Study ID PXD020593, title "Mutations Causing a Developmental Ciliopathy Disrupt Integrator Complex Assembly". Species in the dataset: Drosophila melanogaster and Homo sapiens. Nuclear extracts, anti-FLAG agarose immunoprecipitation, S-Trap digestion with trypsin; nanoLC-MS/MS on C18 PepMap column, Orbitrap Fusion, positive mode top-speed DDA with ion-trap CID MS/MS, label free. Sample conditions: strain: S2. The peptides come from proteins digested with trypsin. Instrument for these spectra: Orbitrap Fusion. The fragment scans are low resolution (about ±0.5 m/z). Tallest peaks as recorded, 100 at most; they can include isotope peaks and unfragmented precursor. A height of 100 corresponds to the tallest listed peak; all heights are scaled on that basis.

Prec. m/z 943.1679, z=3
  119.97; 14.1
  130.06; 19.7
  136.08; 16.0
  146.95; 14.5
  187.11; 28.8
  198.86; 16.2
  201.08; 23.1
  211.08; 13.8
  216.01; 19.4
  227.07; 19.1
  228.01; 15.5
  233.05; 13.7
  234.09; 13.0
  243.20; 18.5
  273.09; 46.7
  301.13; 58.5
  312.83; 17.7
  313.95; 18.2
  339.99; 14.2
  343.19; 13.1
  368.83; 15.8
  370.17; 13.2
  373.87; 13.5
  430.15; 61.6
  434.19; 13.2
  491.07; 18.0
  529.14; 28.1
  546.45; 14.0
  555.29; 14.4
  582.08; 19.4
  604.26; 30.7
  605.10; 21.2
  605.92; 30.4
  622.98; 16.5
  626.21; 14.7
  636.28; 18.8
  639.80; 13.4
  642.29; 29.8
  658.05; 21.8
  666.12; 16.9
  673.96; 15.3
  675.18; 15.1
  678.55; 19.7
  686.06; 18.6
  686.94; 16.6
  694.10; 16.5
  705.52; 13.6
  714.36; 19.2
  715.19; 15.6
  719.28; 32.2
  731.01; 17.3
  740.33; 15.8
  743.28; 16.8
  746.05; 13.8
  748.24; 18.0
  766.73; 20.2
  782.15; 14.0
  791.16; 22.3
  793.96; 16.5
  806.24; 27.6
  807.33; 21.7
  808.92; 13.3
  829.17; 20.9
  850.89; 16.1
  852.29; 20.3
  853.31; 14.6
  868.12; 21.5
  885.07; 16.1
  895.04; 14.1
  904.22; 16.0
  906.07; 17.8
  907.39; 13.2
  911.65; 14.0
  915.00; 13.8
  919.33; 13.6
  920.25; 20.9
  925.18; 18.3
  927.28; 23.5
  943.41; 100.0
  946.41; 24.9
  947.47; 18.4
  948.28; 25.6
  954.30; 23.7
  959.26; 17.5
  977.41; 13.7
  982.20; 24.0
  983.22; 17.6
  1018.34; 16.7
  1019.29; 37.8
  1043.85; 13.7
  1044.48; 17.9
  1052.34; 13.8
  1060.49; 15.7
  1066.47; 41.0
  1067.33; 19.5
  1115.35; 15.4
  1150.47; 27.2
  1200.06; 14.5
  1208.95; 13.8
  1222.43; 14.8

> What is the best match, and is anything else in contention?
NWEVLVGSSHILSPEIFLSDLGSLSK
Estimated probability: 0.99
Alternative assignments: nothing close

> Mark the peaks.
119.97  imm(F)
146.95  y1
234.09  y2
273.09  a2
301.13  b2
430.15  b3
434.19  y4
491.07  y5
529.14  b4
555.29  b10++
604.26  y6
642.29  b5
719.28  y7
806.24  y8
919.33  y9
1044.48  y20++
1066.47  y10
1067.33  y10 isotope
1150.47  y22++
1200.06  y23++